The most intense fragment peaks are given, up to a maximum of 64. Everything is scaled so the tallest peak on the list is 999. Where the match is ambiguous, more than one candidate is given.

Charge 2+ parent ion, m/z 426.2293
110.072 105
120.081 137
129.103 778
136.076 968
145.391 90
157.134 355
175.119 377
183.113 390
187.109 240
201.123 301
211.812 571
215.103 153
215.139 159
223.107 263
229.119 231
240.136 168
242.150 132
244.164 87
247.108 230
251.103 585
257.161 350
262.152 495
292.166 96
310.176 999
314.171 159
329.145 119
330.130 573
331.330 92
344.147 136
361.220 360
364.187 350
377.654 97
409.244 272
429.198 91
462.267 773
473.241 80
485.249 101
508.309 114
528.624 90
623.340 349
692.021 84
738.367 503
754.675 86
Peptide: LDN[+0.9840]VVYK
Match confidence: high
Formula: C39H62N8O13; Cleavages seen: 5 of 6; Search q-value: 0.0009; Taxon: Bacillus subtilis; Measured neutral mass: 850.444 Da; Order not shown by the fragments: Y6-K7
Identified fragments: y1-H2O = 129.10, immonium Y = 136.08, a2 = 201.12, b2 = 229.12, y2-H2O = 292.17, y2 = 310.18, int(N[+0.9840]VV) = 314.17, int(DN[+0.9840]V) = 330.13, b3 = 344.15, y3 = 409.24, int(DN[+0.9840]VV) = 429.20, y4 = 508.31, y5 = 623.34, y6 = 738.37

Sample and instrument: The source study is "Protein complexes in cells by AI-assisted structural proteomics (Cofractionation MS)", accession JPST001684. Derived from Bacillus subtilis subsp. subtilis str. 168. Conditions of this sample: strain: 168. enzyme=trypsin. The peptides were measured on Q Exactive.